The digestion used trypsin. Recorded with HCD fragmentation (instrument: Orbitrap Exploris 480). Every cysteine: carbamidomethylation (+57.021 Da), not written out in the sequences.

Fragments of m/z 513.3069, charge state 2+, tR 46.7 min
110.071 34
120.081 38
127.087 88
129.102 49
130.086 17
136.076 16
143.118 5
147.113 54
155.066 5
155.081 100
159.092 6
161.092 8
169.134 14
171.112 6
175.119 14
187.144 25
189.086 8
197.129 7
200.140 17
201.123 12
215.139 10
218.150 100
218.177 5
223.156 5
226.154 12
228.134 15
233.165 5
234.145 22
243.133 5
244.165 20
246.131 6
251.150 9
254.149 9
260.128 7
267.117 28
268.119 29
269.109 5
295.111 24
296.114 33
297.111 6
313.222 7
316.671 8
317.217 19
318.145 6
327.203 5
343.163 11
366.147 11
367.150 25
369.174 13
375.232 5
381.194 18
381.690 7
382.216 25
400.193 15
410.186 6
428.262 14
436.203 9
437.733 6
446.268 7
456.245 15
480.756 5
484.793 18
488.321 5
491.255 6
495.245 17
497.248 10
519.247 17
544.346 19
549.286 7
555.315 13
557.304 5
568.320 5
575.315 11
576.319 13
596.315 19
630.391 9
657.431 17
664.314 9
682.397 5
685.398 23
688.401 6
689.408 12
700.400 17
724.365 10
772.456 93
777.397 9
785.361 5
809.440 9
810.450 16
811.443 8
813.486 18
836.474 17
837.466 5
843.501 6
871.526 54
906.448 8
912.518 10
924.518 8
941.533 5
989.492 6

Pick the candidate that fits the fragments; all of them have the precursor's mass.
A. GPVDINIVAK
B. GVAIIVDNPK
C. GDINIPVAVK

The answer is GPVDINIVAK, option A. In terms of matched b and y ions, the counts are 11 for A, 5 for B and 3 for C.

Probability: 0.90
Annotated peaks:
a(2)	127.087
y(1)-H2O	129.102
y(1)-NH3	130.086
y(1)	147.113
b(2)	155.081
y(2)-H2O	200.140
y(2)-NH3	201.123
y(2)	218.150
a(3)	226.154
b(3)	254.149
y(3)	317.217
internal NIV	327.203
internal DIN	343.163
b(4)	369.174
internal DINI	456.245
y(9)++	484.793
y(5)	544.346
y(6)	657.431
y(7)	772.456
y(8)	871.526
Probable second peptide in the scan: HLMHLELDISDSK/3 at m/z 513.26, with y(2) 234.145, b(2) 251.150, y(4) 436.203, b(4) 519.247, y(5) 549.286, y(6) 664.314, y(7) 777.397, b(8) 989.492